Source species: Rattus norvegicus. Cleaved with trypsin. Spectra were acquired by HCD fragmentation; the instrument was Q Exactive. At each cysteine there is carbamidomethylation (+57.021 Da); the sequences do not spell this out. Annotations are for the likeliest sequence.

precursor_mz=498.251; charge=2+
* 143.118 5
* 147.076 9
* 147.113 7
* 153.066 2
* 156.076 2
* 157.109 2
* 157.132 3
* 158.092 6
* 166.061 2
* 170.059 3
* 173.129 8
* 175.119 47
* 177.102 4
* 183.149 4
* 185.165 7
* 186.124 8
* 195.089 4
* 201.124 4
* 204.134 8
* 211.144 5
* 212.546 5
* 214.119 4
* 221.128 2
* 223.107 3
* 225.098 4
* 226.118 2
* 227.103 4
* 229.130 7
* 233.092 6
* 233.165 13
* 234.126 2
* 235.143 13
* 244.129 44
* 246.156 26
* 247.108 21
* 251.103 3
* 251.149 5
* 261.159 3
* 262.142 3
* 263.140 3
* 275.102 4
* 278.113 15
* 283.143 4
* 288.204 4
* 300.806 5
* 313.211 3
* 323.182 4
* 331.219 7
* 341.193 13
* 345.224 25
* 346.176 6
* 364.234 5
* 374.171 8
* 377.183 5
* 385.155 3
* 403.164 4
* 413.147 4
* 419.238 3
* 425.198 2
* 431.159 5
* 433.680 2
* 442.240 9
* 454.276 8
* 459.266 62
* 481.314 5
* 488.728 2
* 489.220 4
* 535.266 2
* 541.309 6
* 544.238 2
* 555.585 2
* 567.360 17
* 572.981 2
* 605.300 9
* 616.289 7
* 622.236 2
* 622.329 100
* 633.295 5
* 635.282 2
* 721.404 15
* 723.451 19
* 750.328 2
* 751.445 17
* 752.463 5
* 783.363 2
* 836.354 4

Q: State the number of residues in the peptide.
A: It contains 8 residues.

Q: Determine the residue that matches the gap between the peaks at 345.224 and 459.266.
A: The residue matching the gap of 114.042 is asparagine (N), residue mass 114.043.

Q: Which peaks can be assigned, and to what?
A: 157.109 y1-H2O | 158.092 y1-NH3 | 175.119 y1 | 186.124 internal-NV-CO | 214.119 internal-NV | 229.130 y2-NH3 | 235.143 internal-YV-CO | 246.156 y2 | 247.108 a2 | 263.140 internal-YV | 275.102 b2 | 278.113 internal-YN | 345.224 y3 | 346.176 a3 | 374.171 b3 | 377.183 internal-VYN | 442.240 y4-NH3 | 459.266 y4 | 605.300 y5-NH3 | 622.329 y5 | 721.404 y6

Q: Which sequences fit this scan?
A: [-17.0265]-QYVYNVAR
Confidence: 0.99

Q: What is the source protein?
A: Isovaleryl-CoA dehydrogenase, mitochondrial (Ivd, P12007), residues 339 to 346.

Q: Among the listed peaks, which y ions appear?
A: y1, y2, y3, y4, y5 and y6.

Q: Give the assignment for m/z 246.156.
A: You are looking at y2 at m/z 246.156, which corresponds to the last 2 residues (AR), charge 1+.

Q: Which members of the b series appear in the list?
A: b2 and b3.